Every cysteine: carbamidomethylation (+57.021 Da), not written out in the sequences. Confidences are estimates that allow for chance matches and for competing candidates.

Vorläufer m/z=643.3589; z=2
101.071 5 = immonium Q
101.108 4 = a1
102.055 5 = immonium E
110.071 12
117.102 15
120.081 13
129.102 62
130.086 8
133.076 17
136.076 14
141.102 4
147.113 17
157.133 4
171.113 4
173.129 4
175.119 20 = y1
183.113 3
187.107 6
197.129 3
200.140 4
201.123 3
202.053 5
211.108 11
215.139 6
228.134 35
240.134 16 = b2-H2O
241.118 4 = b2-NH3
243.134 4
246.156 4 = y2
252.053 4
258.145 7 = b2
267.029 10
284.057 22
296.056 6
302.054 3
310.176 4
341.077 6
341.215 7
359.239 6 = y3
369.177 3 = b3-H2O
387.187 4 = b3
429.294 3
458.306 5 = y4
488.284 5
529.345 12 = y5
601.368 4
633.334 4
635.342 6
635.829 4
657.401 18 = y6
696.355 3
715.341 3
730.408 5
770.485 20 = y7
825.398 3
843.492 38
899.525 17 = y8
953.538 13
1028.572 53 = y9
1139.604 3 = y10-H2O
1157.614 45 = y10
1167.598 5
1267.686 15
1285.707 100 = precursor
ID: KEEELQAVLAR
Certainty: very high
Formula: C55H96N16O19; Precursor mass error: -0.4 ppm; Bonds covered: 10 of 10; Source protein: Myosin-10 isoform X1 (myh10, A0A8M3BA62); Position in protein: 1129-1139; Neutral mass: 1284.703 Da

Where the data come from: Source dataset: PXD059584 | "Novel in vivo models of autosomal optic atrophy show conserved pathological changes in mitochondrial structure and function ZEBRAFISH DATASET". Sample source (organism): Danio rerio. Recorded for this sample: material: larval heads. Digestion of the proteins employed trypsin. Run on Q Exactive. These are deconvoluted peaks, so an ion of higher charge, the precursor included, can appear at its 1+ m/z.